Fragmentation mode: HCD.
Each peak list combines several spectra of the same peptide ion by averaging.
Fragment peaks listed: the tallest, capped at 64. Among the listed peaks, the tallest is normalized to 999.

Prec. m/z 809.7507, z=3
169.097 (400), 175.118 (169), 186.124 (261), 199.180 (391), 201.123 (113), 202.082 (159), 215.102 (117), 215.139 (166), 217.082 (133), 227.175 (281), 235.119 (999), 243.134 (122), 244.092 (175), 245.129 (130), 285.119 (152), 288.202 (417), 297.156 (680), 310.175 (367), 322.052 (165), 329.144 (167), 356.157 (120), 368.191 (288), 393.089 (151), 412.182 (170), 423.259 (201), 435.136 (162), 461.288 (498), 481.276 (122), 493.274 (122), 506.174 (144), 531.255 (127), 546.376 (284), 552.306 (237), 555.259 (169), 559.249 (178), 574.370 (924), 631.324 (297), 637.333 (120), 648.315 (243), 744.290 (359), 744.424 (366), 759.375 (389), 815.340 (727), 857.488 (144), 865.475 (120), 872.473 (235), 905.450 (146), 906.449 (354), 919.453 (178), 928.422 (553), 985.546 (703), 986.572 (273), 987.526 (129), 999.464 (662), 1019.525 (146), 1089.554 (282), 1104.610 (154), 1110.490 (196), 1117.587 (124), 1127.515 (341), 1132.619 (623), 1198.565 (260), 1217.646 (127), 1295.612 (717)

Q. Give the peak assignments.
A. 310.175 -> y2 +YK; 423.259 -> y3 +L; 552.306 -> y4 +E; 1295.612 -> y11; 648.315 -> y11²⁺; 227.175 -> b2 +LL; 461.288 -> b4 +PH; 574.370 -> b5 +I; 857.488 -> b8 +PAD; 985.546 -> b9 +Q; 493.274 -> b9²⁺; 1132.619 -> b10 +F; 631.324 -> b11²⁺ +P(diox); 199.180 -> a2; 546.376 -> a5; 1104.610 -> a10; 329.144 -> internal P(diox)AQ; 412.182 -> internal PADQ; 559.249 -> internal PADQF

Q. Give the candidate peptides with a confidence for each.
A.
* LLPHIPADQFP(diox)AQALAC(cam)ELYK (99%)

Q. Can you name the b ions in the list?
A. b2, b4, b5, b8, b9, b10 and b11.

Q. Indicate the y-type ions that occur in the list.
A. y2, y3, y4 and y11.